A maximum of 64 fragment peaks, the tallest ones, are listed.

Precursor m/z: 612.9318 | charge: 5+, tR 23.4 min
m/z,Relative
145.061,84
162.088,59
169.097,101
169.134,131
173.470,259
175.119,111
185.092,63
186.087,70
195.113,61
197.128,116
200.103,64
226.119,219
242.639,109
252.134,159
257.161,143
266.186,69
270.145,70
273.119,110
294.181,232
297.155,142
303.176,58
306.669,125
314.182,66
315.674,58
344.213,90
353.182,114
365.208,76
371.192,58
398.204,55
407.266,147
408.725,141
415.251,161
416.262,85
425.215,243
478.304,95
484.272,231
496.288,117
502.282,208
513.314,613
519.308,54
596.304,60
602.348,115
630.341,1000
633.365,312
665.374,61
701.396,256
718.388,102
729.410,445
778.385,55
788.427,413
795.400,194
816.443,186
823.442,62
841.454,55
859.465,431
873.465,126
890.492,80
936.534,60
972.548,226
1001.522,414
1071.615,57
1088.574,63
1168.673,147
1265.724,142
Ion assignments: {"y1 +R": 175.119, "y2 +Q": 303.176, "y3 +L": 416.262, "y4 +P": 513.314, "y4++": 257.161, "y6 +ST": 701.396, "y7 +S": 788.427, "y8 +A": 859.465, "y9 +I": 972.548, "y10 +V": 1071.615, "y11 +P": 1168.673, "y12 +P": 1265.724, "y12++": 633.365, "b1 +[+229.1629]-N": 344.213, "b2 +A": 415.251, "b3 +S": 502.282, "b4 +Q": 630.341, "b5 +V": 729.410, "b6 +S": 816.443, "b7 +G": 873.465, "b8 +Q": 1001.522, "y4-NH3": 496.288, "y8-H2O": 841.454, "b3-H2O": 484.272, "a4": 602.348, "internal-SG": 145.061, "internal-PA": 169.097, "internal-PV-CO": 169.134, "internal-GQ": 186.087, "internal-PP": 195.113, "internal-PV": 197.128, "internal-QA": 200.103, "internal-QP": 226.119, "internal-PAT-H2O": 252.134, "internal-PAT": 270.145, "internal-SGQ": 273.119, "internal-PPV": 294.181, "internal-QPA": 297.155, "internal-PATT": 371.192, "internal-QPAT": 398.204, "internal-PPVI": 407.266, "internal-PQAQ": 425.215, "internal-PPVIA": 478.304, "internal-PATTPQ": 596.304}
Rank 1: [+229.1629]-NASQVSGQPATTPQAQPPVIASSTPLQR
Est. probability: 0.99
Modifications: a TMT 6/10/11-plex tag on the N-terminus
Cleavages seen: 19 of 27
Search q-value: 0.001
From protein: MIF4G domain-containing protein (CTHT_0071550, G0SFP0)
Protein's organism: Chaetomium thermophilum

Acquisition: The sample derives from Thermochaetoides thermophila. Experimental condition: strain: CGMCC 3.17990; material: mycelium; medium: CCM medium; time: 3 days growth; temperature: 30, 50 and 55 °C mixed in one TMT set; fraction: 4. Enzyme used for proteolysis: trypsin. The spectra come from Q Exactive Plus, and fragmentation was by HCD.